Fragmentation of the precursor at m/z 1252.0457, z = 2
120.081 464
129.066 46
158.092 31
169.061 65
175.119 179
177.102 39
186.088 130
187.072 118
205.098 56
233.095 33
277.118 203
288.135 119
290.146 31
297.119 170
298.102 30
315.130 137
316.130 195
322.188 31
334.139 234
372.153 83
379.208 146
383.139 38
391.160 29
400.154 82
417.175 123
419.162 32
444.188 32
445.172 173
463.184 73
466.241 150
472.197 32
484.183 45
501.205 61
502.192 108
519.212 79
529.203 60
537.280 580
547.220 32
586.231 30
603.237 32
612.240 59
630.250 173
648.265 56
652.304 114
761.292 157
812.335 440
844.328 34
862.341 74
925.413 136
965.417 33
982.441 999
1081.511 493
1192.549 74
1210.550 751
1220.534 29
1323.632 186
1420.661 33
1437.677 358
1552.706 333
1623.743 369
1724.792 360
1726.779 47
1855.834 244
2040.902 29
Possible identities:
- EGFEGQMTADNIEVGIC[+57.0215]DASGFR	99%
PTMs: carbamidomethylation on C17
Share of listed intensity explained: 89%
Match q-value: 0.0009
Order taken from the database: E1-G2, G5-Q6
Marked peaks:
175.119 → y1
322.188 → y2
379.208 → y3
466.241 → y4
537.280 → y5
652.304 → y6
812.335 → y7
925.413 → y8
982.441 → y9
1081.511 → y10
1210.550 → y11
1323.632 → y12
1437.677 → y13
1552.706 → y14
1623.743 → y15
1724.792 → y16
1855.834 → y17
2040.902 → y19
187.072 → b2
334.139 → b3
463.184 → b4
648.265 → b6
158.092 → y1-NH3
965.417 → y9-NH3
1192.549 → y11-H2O
1420.661 → y13-NH3
169.061 → b2-H2O
316.130 → b3-H2O
445.172 → b4-H2O
502.192 → b5-H2O
630.250 → b6-H2O
761.292 → b7-H2O
862.341 → b8-H2O
177.102 → internal GF-CO
186.088 → internal GQ
205.098 → internal GF
233.095 → internal MT
277.118 → internal FE
297.119 → internal EGQ-H2O
315.130 → internal EGQ
391.160 → internal GFEG
419.162 → internal MTAD
120.081 → imm F

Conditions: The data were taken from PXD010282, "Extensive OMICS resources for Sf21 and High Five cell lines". Species listed for the study: Spodoptera frugiperda and Trichoplusia ni. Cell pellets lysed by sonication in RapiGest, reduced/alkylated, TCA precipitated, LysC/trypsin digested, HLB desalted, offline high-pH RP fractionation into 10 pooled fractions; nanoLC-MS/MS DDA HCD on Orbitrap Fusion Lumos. Sample conditions: strain: Sf21; material: cells; extract: tryptic peptides, high pH reversed-phase prefractionated; method: MaxQuant Andromeda peak list, HCD FTMS. Proteins were proteolysed with trypsin. Fragment m/z values are singly charged equivalents where a charge could be assigned, and as recorded otherwise.